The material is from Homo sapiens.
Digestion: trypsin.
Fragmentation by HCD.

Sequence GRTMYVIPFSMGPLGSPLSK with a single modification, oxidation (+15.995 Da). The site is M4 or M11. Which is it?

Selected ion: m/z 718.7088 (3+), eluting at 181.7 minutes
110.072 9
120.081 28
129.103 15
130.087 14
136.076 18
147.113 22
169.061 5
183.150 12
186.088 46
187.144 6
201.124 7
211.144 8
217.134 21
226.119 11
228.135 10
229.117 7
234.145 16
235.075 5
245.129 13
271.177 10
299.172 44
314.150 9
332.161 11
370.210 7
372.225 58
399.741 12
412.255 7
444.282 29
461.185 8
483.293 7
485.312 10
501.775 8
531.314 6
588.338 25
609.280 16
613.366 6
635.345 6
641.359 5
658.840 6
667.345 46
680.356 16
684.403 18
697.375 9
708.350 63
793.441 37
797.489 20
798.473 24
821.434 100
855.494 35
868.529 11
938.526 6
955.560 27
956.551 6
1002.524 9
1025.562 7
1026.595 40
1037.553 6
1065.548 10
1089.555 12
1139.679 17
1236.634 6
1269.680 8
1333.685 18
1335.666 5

The answer is M11, corresponding to GRTMYVIPFSM(ox)GPLGSPLSK. There is a fit between y13^2 at 667.345, b6 at 708.350 and b7 at 821.434 and M11, and none between y13^2 at 667.345, b6 at 708.350 and b7 at 821.434 and M4.

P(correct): 0.99
Labelled peaks: 147.113: y1, 234.145: y2, 444.282: y4, 531.314: y5, 588.338: y6, 798.473: y8, 399.741: y8^2, 855.494: y9, 1002.524: y10, 1089.555: y11, 1236.634: y12, 1333.685: y13, 667.345: y13^2, 609.280: b5, 708.350: b6, 821.434: b7, 1065.548: b9, 129.103: y1-H2O, 130.087: y1-NH3, 938.526: y10-CH4SO, 1025.562: y11-CH4SO, 1269.680: y13-CH4SO, 635.345: y13-CH4SO^2, 680.356: a6, 793.441: a7, 697.375: precursor-CH4SO^3, 183.150: internal IP-CO, 201.124: internal LS, 211.144: internal IP, 217.134: internal PF-CO, 235.075: internal SM(ox), 245.129: internal PF, 314.150: internal PFS-H2O, 332.161: internal PFS, 120.081: immonium F, 136.076: immonium Y